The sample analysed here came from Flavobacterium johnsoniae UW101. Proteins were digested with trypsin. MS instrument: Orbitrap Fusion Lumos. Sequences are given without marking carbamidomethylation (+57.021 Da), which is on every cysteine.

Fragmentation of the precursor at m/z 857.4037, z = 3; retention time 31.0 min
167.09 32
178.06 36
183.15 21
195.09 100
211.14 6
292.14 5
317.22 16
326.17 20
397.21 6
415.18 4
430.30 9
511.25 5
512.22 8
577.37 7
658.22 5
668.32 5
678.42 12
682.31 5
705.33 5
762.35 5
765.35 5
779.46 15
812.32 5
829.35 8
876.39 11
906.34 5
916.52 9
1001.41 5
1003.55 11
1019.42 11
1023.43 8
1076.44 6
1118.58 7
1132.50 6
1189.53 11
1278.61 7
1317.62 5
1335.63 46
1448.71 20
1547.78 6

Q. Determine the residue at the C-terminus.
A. Lysine, written K.

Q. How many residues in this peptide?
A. Residues: 24.

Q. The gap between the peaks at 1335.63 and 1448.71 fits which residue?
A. The separation is 113.08, consistent with leucine or isoleucine (L/I) at residue mass 113.08.

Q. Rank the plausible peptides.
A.
* GHPIDANGNM[Oxidation]VIGCDSHTTFLGLK (prob. 99%)

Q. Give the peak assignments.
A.
- 167.09: a2
- 183.15: internal-PI-CO
- 195.09: b2
- 211.14: internal-PI
- 292.14: b3
- 317.22: y3
- 326.17: internal-PID
- 397.21: internal-PIDA
- 430.30: y4
- 511.25: internal-PIDAN
- 512.22: b10^2
- 577.37: y5
- 668.32: y12^2
- 678.42: y6
- 705.33: b7
- 762.35: b8
- 779.46: y7
- 876.39: b9
- 916.52: y8
- 1003.55: y9
- 1023.43: b10
- 1118.58: y10
- 1278.61: y11
- 1317.62: y12-H2O
- 1335.63: y12
- 1448.71: y13
- 1547.78: y14